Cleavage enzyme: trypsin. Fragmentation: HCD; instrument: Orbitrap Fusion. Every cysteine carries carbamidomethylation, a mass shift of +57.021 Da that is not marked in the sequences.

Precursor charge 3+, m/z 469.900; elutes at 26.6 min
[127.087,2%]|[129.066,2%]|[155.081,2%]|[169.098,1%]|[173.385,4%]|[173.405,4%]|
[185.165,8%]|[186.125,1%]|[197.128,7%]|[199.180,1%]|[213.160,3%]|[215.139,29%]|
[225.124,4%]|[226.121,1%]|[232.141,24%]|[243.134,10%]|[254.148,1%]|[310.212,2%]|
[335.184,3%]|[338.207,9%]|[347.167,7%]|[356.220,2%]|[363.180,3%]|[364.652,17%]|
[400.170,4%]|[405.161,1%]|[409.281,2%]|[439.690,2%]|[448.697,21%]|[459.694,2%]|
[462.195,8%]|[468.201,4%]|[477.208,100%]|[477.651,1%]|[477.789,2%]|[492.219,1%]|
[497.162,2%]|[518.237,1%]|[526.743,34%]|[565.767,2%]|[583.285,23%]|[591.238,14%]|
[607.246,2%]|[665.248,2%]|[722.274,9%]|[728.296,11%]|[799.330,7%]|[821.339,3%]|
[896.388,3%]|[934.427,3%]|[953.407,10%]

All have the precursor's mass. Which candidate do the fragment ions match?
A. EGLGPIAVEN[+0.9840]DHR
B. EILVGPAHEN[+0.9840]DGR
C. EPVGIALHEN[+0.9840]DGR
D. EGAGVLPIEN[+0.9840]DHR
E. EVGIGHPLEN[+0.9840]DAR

EILVGPAHEN[+0.9840]DGR (B). The number of matched b and y ions is 0 for A, 16 for B, 6 for C, 0 for D and 0 for E.

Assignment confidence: confident
Ion assignments: {"y2": 232.14, "y3": 347.17, "y4": 462.20, "y5": 591.24, "y6": 728.30, "y6^2+": 364.65, "y7": 799.33, "y7^2+": 400.17, "y8": 896.39, "y8^2+": 448.70, "y9": 953.41, "y9^2+": 477.21, "y10^2+": 526.74, "y11^2+": 583.29, "b2": 243.13, "b3": 356.22, "y8-18^2+": 439.69, "y9-18^2+": 468.20, "b2-18": 225.12, "b3-18": 338.21, "a2": 215.14, "GP-28 internal": 127.09, "GP internal": 155.08, "PA internal": 169.10, "LV-28 internal": 185.17, "LV internal": 213.16, "GPA internal": 226.12, "VGP internal": 254.15, "GPAH internal": 363.18, "HEN[+0.9840]D internal": 497.16}